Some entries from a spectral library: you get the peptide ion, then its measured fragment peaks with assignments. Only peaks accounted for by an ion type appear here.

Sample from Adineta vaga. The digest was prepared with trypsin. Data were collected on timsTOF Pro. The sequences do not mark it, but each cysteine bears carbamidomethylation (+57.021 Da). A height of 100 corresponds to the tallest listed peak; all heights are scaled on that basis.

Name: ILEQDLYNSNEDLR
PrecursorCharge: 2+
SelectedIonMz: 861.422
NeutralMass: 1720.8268
data:
  227.179: 7  # b2+
  288.200: 9  # y2+
  356.218: 18  # b3+
  484.276: 17  # b4+
  486.219: 7  # int LEQD
  532.272: 6  # y4+
  582.280: 7  # b5-NH3+
  599.304: 62  # b5+
  646.312: 22  # y5+
  695.361: 7  # b6-NH3+
  712.390: 35  # b6+
  733.347: 49  # y6+
  796.375: 13  # y13-NH3++
  804.880: 13  # y13++
  830.356: 7  # y7-NH3+
  847.391: 100  # y7+
  852.897: 23  # p-NH3++
  857.436: 10  # b7-H2O+
  875.443: 16  # b7+
  1010.449: 99  # y8+
  1123.540: 18  # y9+
  1124.539: 22  # y9+ isotope
  1238.564: 50  # y10+
  1366.620: 46  # y11+
  1477.661: 30  # y12-H2O+
  1495.665: 54  # y12+
Match confidence: near certain, 99%

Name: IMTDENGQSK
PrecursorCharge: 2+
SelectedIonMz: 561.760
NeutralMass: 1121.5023
data:
  217.135: 3  # a2+
  245.133: 2  # b2+
  300.131: 1  # int NGQ
  344.193: 1  # y3-H2O+
  345.178: 3  # y3-NH3+
  362.204: 2  # y3+
  419.225: 5  # y4+
  461.208: 1  # b4+
  516.244: 3  # y5-NH3+
  533.267: 10  # y5+
  644.296: 4  # y6-H2O+
  662.311: 16  # y6+
  759.329: 2  # y7-H2O+
  760.311: 4  # y7-NH3+
  777.336: 29  # y7+
  871.355: 2  # b8-H2O+
  878.386: 100  # y8+
  991.415: 17  # y9-H2O+
  1009.427: 38  # y9+
Match confidence: near certain, 99%